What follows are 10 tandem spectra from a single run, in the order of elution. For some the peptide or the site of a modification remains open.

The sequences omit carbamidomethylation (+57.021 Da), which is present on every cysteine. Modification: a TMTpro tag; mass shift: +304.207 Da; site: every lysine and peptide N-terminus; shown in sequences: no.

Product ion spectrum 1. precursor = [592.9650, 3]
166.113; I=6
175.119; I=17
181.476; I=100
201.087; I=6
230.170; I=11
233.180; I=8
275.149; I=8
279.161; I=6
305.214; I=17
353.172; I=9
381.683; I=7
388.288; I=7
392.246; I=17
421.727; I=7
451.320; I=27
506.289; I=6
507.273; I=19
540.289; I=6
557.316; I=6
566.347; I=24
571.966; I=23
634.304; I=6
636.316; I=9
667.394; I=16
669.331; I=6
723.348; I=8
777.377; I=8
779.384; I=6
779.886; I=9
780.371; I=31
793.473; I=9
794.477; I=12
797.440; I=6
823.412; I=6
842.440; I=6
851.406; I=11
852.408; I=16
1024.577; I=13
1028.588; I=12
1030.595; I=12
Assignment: SDESGAEETDK via the M+1 peak
Estimated confidence: 99%
Modifications: only the fixed ones | Species: Mus musculus | Order taken from the database: none
Peak identities: whole tag 305.214; b1 392.246; y1 451.320; b2 507.273; y2 566.347; b3 636.316; y3 667.394; b4 723.348; b5 780.371; a6 823.412; b6 851.406; b6+i 852.408

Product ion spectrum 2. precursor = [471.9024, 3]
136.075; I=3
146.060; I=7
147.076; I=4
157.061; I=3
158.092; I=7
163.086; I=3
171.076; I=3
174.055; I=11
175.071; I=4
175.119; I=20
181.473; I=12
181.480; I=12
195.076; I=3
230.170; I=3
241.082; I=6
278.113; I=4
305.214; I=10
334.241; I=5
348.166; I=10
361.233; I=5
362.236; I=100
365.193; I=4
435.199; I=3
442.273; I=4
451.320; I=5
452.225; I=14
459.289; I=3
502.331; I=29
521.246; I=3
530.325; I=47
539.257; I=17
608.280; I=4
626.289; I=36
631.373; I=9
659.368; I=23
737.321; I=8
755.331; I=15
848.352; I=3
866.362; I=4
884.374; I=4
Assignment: GPAEESSSW[Trp->Kynurenin]R
Estimated confidence: 90%
Modifications: oxidation to kynurenine on W9 | Order taken from the database: none
Peak identities: int(SS-28) 147.076; int(SS-18) 157.061; y1-17 158.092; int(SS) 175.071; y1 175.119; int(SW[Trp->Kynurenin]) 278.113; whole tag 305.214; a1 334.241; y2-17 348.166; b1 362.236; y2 365.193; y3-17 435.199; y3 452.225; b2 459.289; a3 502.331; y4-18 521.246; b3 530.325; y4 539.257; y5-18 608.280; y5 626.289; a4 631.373; b4 659.368; y6-18 737.321; y6 755.331; y7-18 866.362; y7 884.374

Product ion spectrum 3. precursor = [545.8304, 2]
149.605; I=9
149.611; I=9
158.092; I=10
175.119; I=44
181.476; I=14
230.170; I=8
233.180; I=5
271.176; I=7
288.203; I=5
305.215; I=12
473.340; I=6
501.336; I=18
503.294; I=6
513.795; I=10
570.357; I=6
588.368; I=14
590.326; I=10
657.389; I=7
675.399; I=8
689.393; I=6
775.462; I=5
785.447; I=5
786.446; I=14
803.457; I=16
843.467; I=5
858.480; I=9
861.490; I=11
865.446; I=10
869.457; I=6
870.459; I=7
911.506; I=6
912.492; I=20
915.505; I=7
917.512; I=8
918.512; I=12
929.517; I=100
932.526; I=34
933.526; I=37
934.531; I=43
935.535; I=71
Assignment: PVSSQLR
Estimated confidence: 99%
Modifications: only the fixed ones | Order taken from the database: none
Peak identities: y1-17 158.092; y1 175.119; y2-17 271.176; y2 288.203; whole tag 305.215; a2 473.340; b2 501.336; y4 503.294; b3-18 570.357; b3 588.368; y5 590.326; b4-18 657.389; b4 675.399; y6 689.393; a5 775.462; b5-18 785.447; b5 803.457

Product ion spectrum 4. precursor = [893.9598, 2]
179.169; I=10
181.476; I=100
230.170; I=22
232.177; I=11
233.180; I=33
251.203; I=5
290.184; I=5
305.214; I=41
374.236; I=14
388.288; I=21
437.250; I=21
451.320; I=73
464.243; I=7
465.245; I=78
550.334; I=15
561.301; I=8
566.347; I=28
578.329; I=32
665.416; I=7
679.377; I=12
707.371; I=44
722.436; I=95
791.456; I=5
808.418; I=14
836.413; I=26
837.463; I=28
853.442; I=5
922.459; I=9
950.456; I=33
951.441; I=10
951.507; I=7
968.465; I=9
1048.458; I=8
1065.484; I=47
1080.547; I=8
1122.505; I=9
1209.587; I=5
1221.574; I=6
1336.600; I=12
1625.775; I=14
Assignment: CLEENN[Deamidated]GVDK
Estimated confidence: 80%
Not ruled out: CIEENN[Deamidated]GVDK 15%
Peak identities for the leading candidate: whole tag 305.214; a1 437.250; y1 451.320; b1 465.245; a2 550.334; y2 566.347; b2 578.329; y3 665.416; a3 679.377; b3 707.371; y4 722.436; a4 808.418; b4 836.413; y5 837.463; a5 922.459; b5 950.456; y6 951.507; b6-17 1048.458; b6 1065.484; y7 1080.547; b7 1122.505; y8 1209.587; b8 1221.574; b9 1336.600

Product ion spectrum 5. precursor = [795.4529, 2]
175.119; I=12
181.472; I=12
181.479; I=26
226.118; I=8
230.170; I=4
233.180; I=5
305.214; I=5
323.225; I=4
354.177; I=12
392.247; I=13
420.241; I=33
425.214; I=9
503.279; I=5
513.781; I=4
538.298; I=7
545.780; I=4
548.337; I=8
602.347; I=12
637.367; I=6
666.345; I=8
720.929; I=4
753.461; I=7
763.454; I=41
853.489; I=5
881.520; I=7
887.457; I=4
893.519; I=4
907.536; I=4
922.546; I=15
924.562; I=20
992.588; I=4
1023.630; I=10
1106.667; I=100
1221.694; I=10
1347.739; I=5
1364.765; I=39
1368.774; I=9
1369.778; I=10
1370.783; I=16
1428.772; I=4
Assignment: N[Deamidated]M[Oxidation]VPQQALVIR
Estimated confidence: 65%
Peak identities: y1 175.119; whole tag 305.214; a1 392.247; b1 420.241; b2-64 503.279; b3-64 602.347; b3 666.345; p-64^2 763.454; y8-17 907.536; y8 924.562; y9 1023.630; y10-64 1106.667

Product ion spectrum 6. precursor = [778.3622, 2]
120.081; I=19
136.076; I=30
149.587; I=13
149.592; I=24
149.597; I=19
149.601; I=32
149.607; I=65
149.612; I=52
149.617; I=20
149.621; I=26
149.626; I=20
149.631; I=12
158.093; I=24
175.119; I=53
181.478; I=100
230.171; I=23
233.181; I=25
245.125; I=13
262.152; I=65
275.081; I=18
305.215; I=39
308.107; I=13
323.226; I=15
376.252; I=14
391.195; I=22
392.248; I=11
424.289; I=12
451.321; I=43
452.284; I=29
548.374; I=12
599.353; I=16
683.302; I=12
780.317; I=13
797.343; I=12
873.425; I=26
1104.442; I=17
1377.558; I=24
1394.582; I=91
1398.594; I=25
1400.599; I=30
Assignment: FFCNYEESR
Estimated confidence: 99%
Modifications: only the fixed ones | Peptide ends: one end was not made by the enzyme | Order taken from the database: Y5-E6
Peak identities: imm(F) 120.081; imm(Y) 136.076; y1-17 158.093; y1 175.119; y2-17 245.125; y2 262.152; whole tag 305.215; y3 391.195; a1 424.289; b1 452.284; b2 599.353; y5 683.302; y6-17 780.317; y6 797.343; b4 873.425; y8 1104.442

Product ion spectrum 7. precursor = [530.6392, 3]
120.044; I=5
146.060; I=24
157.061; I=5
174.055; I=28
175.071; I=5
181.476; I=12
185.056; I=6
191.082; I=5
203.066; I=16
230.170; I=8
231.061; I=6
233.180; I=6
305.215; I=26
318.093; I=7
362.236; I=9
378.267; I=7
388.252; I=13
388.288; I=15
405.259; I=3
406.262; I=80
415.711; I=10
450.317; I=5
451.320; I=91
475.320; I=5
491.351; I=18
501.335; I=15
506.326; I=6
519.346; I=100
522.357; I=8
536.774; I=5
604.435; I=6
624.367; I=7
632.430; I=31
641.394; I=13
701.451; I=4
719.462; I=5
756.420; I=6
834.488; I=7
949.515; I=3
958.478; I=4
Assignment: TILSDDW[Trp->Kynurenin]K
Estimated confidence: 90%
Modifications: oxidation to kynurenine on W7 | Order taken from the database: none
Peak identities: int(SD-28) 175.071; int(SD-18) 185.056; int(SD) 203.066; int(DD) 231.061; whole tag 305.215; int(SDD) 318.093; a1 378.267; b1 406.262; y1 451.320; a2 491.351; b2-18 501.335; b2 519.346; a3 604.435; y2-17 624.367; b3 632.430; y2 641.394; b4-18 701.451; b4 719.462; y3 756.420; b5 834.488; b6 949.515; y5 958.478

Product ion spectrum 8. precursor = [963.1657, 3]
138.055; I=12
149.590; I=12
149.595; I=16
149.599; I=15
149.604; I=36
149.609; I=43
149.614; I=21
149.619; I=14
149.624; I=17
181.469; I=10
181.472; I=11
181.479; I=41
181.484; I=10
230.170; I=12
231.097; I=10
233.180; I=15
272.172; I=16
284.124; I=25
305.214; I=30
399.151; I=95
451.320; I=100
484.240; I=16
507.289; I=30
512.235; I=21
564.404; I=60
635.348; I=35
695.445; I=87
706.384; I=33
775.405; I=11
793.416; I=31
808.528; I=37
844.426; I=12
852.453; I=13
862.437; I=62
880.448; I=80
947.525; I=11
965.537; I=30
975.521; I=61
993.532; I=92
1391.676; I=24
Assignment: W[Oxidation]QASSLPADDLCTENAIMLK
Estimated confidence: 90%
Modifications: oxidation on W1 | Order taken from the database: P7-D10, L11-A16
Peak identities: int(TE) 231.097; int(PAD) 284.124; whole tag 305.214; int(PADD) 399.151; y1 451.320; b1 507.289; int(PADDL) 512.235; y2 564.404; b2 635.348; y3 695.445; b3 706.384; b4-18 775.405; b4 793.416; y4 808.528; a5 852.453; b5-18 862.437; b5 880.448; a6 965.537; b6-18 975.521; b6 993.532; b10 1391.676

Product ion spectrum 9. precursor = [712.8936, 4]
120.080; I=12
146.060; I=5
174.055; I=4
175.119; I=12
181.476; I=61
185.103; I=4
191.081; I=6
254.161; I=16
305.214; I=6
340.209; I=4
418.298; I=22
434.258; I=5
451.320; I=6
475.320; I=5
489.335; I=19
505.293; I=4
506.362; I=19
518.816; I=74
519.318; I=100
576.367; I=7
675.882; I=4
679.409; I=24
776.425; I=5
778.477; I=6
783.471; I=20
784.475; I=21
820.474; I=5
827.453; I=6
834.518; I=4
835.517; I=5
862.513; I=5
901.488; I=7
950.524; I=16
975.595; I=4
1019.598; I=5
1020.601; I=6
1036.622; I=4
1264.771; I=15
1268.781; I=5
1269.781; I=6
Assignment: LAW[Trp->Kynurenin]VGDVFTTTPTDPRPLTSPLR
Estimated confidence: 40%
Peak identities: imm(F) 120.080; y1 175.119; whole tag 305.214; b1 418.298; b2 489.335; y9^2 518.816; b3 679.409; y14^2 776.425; b4 778.477; y7 783.471; b6 950.524; y9-17 1019.598; y9-17+i 1020.601; y9 1036.622

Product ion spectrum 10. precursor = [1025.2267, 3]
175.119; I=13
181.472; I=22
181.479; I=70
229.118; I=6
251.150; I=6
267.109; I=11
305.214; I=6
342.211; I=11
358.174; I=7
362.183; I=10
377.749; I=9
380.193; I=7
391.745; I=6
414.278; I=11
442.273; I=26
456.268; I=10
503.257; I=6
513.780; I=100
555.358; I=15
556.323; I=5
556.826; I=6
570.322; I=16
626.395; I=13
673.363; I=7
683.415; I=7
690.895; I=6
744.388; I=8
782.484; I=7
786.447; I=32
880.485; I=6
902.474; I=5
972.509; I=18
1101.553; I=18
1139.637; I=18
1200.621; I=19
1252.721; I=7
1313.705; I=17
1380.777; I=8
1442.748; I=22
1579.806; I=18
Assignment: HLAGVEDLLQLHELVEADIAVQAER via the M+1 peak
Estimated confidence: 99%
Modifications: only the fixed ones | Order taken from the database: A17-D18, A20-V21, Q22-E24
Peak identities: y1 175.119; int(VE) 229.118; int(LH) 251.150; int(HE) 267.109; whole tag 305.214; b4^2 342.211; y3-17 358.174; int(LHE-18) 362.183; int(LHE) 380.193; b5^2 391.745; a1 414.278; b1 442.273; b6^2 456.268; y4 503.257; b7^2 513.780; b2 555.358; b8^2 570.322; b3 626.395; y6 673.363; b4 683.415; b10^2 690.895; b5 782.484; y7 786.447; b13^2 880.485; y9 972.509; y10 1101.553; b8 1139.637; y11 1200.621; b9 1252.721; y12 1313.705; b10 1380.777; y13 1442.748; y14 1579.806

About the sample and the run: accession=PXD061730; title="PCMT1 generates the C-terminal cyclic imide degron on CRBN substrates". The study covers Homo sapiens and Mus musculus. Sample conditions: run type: fraction series; material: hippocampus; tmt channels: wild type and Crbn knockout mice (4 each); fraction: 10. Enzymatic digestion was performed using trypsin. The instrument was Orbitrap Eclipse, and the fragmentation method was HCD.